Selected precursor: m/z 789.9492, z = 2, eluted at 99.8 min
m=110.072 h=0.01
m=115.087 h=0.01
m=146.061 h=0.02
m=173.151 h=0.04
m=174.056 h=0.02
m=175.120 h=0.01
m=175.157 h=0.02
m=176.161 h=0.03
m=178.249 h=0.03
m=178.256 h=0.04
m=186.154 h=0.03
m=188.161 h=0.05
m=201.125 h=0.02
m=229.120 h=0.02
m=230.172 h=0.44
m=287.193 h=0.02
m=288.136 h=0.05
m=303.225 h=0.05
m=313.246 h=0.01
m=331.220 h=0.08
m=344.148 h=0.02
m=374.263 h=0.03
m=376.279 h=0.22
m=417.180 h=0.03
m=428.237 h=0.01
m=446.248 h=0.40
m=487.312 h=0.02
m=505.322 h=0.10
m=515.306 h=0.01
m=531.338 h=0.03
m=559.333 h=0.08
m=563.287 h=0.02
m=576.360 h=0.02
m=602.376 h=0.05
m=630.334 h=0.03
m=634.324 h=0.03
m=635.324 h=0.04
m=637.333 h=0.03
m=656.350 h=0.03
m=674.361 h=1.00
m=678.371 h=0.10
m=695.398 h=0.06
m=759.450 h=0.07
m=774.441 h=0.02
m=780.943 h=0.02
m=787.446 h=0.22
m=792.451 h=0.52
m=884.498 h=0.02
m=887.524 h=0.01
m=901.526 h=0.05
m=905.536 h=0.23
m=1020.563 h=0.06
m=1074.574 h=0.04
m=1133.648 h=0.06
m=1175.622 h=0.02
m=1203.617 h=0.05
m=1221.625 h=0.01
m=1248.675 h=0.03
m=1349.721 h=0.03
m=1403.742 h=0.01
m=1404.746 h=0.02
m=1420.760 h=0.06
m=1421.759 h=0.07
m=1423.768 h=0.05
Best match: (tmt)-TDLDLPW(kyn)EK(tmt) (fairly confident, 90%)
Modifications: a TMT 6/10/11-plex tag on the N-terminus, oxidation to kynurenine on W7 and a TMT 6/10/11-plex tag on K9 | Formula: C66[13C]8H117N13[15N]2O22 | Calculated mass: 1577.8707 Da | Bond coverage: 8 of 8 | Observed mass: 1577.884 Da
Assignments:
m=110.072 h=0.01 (unassigned)
m=115.087 h=0.01 (unassigned)
m=146.061 h=0.02 (unassigned)
m=173.151 h=0.04 (unassigned)
m=174.056 h=0.02 (unassigned)
m=175.120 h=0.01 (unassigned)
m=175.157 h=0.02 (unassigned)
m=176.161 h=0.03 (unassigned)
m=178.249 h=0.03 (unassigned)
m=178.256 h=0.04 (unassigned)
m=186.154 h=0.03 (unassigned)
m=188.161 h=0.05 (unassigned)
m=201.125 h=0.02 (DL-CO internal)
m=229.120 h=0.02 (DL internal)
m=230.172 h=0.44 (cleaved tag)
m=287.193 h=0.02 (unassigned)
m=288.136 h=0.05 (PW(kyn) internal)
m=303.225 h=0.05 (a_1)
m=313.246 h=0.01 (unassigned)
m=331.220 h=0.08 (b_1)
m=344.148 h=0.02 (DLD internal)
m=374.263 h=0.03 (unassigned)
m=376.279 h=0.22 (y_1)
m=417.180 h=0.03 (PW(kyn)E internal)
m=428.237 h=0.01 (b_2-H2O)
m=446.248 h=0.40 (b_2)
m=487.312 h=0.02 (y_2-H2O)
m=505.322 h=0.10 (y_2)
m=515.306 h=0.01 (unassigned)
m=531.338 h=0.03 (a_3)
m=559.333 h=0.08 (b_3)
m=563.287 h=0.02 (unassigned)
m=576.360 h=0.02 (unassigned)
m=602.376 h=0.05 (unassigned)
m=630.334 h=0.03 (unassigned)
m=634.324 h=0.03 (unassigned)
m=635.324 h=0.04 (unassigned)
m=637.333 h=0.03 (unassigned)
m=656.350 h=0.03 (b_4-H2O)
m=674.361 h=1.00 (b_4)
m=678.371 h=0.10 (y_3-NH3)
m=695.398 h=0.06 (y_3)
m=759.450 h=0.07 (a_5)
m=774.441 h=0.02 (y_4-H2O)
m=780.943 h=0.02 (parent-H2O²⁺)
m=787.446 h=0.22 (b_5)
m=792.451 h=0.52 (y_4)
m=884.498 h=0.02 (b_6)
m=887.524 h=0.01 (y_5-H2O)
m=901.526 h=0.05 (unassigned)
m=905.536 h=0.23 (y_5)
m=1020.563 h=0.06 (y_6)
m=1074.574 h=0.04 (b_7)
m=1133.648 h=0.06 (y_7)
m=1175.622 h=0.02 (a_8)
m=1203.617 h=0.05 (b_8)
m=1221.625 h=0.01 (unassigned)
m=1248.675 h=0.03 (y_8)
m=1349.721 h=0.03 (unassigned)
m=1403.742 h=0.01 (unassigned)
m=1404.746 h=0.02 (unassigned)
m=1420.760 h=0.06 (unassigned)
m=1421.759 h=0.07 (unassigned)
m=1423.768 h=0.05 (unassigned)

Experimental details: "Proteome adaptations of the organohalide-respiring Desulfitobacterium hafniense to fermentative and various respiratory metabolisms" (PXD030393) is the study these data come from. Source species: Desulfitobacterium hafniense DCB-2. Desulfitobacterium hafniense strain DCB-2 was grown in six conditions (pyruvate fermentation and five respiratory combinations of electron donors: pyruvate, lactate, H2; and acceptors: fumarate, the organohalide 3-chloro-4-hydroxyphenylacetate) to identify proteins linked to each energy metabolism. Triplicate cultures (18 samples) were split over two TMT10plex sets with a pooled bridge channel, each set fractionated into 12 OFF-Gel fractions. Sample details: strain: DCB-2; material: cells; extract: OFF-Gel peptide fraction; fraction: 01. Proteolysis: trypsin. Peptides were fragmented with HCD and the spectra were recorded on Orbitrap Fusion Lumos.